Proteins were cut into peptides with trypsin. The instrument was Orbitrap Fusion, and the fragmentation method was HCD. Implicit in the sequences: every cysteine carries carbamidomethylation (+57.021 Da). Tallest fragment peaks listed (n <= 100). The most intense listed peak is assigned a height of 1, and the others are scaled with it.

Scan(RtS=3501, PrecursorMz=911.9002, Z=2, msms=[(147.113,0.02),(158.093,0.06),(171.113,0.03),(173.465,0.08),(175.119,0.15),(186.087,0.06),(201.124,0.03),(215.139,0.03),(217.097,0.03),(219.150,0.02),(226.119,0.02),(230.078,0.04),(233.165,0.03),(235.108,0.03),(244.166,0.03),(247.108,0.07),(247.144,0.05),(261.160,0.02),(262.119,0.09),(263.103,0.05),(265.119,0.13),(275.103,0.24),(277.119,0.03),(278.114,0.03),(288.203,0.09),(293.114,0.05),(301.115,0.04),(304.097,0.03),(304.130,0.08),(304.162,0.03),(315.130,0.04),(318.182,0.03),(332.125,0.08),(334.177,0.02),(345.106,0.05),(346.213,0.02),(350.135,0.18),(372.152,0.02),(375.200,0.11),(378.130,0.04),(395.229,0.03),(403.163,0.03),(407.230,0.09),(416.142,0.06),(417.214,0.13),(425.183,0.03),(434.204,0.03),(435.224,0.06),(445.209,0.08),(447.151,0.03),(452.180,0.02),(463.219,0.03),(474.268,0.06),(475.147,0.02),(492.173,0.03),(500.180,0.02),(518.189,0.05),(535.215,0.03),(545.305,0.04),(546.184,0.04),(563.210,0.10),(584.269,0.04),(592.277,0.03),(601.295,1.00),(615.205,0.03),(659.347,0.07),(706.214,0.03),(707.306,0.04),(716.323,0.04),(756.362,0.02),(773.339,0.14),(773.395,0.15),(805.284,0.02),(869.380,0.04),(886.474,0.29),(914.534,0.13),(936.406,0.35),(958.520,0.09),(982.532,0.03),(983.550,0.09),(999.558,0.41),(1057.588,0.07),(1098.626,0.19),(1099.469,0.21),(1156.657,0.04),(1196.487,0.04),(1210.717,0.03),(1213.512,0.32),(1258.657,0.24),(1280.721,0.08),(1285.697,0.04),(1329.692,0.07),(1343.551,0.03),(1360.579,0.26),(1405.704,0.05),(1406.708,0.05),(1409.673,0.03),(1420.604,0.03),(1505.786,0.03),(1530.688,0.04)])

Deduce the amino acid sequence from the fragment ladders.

From precursor m/z 911.9002 and charge 2+, the neutral mass comes to 1821.786 Da.

The y ladder begins at 19.018 (water plus a proton) and is read from the C-terminus:
y1 175.119: +156.101 = R
y2 304.162: +129.043 = E
y3 375.200: +71.038 = A
y5 601.295: +226.095 = possibly E + P
y6 716.323: +115.028 = D
y7 773.339: +57.016 = G
y8 936.406: +163.067 = Y
y9 1099.469: +163.063 = Y
y10 1213.512: +114.043 = N
y11 1360.579: +147.067 = F
y13 1530.688: +170.109 = possibly A + V, or G + L/I
From the last y ion to the intact peptide (MH+): 292.11 = possibly E + Y

b ladder from the N-terminus, baseline proton = 1.007:
b2 293.114: +292.107 = possibly E + Y
b3 350.135: +57.021 = G
b4 463.219: +113.084 = L/I

Reading, N- to C-terminus: <292.107>GLFNYYGD<226.095>AER (unresolved stretches are given as masses). L = Leu or Ile.

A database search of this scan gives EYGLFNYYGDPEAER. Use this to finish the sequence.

EY weighs 292.106, for the gap of 292.107.
PE weighs 226.095, for the gap of 226.095.
Whole peptide: calculated 1821.785 Da, measured 1821.786.

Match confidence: confident, 99%
What each peak is: 601.30: y_5+, 936.41: y_8+, 1213.51: y_10+, 1360.58: y_11+, 275.10: b_2-H2O+, 1099.47: y_9+, 350.14: b_3+, 175.12: y_1+, 773.34: y_7+, 265.12: a_2+, 375.20: y_3+, 262.12: internal FN, 445.21: b_4-H2O+, 332.13: b_3-H2O+, 435.22: a_4+, 158.09: y_1-NH3+, 293.11: b_2+, 1530.69: y_13+, 869.38: b_7-H2O+, 1196.49: y_10-NH3+, 716.32: y_6+, 584.27: y_5-NH3+, 707.31: b_6-NH3+, 278.11: internal NY, 463.22: b_4+, 304.16: y_2+, 592.28: b_5-H2O+, 318.18: internal GLF, 233.17: internal LF-CO, 171.11: internal GL, 425.18: internal FNY, 1343.55: y_11-NH3+, 334.18: internal YGL, 261.16: internal LF
Probably co-isolated: FDDNACVLLNNAGEIR/2 at m/z 910.93, with 263.10: b_2+, 288.20: y_2+, 378.13: b_3+, 474.27: y_4+, 492.17: b_4+, 545.31: y_5+, 563.21: b_5+, 659.35: y_6+, 773.40: y_7+, 886.47: y_8+, 999.56: y_9+, 1098.63: y_10+, 1258.66: y_11+, 1329.69: y_12+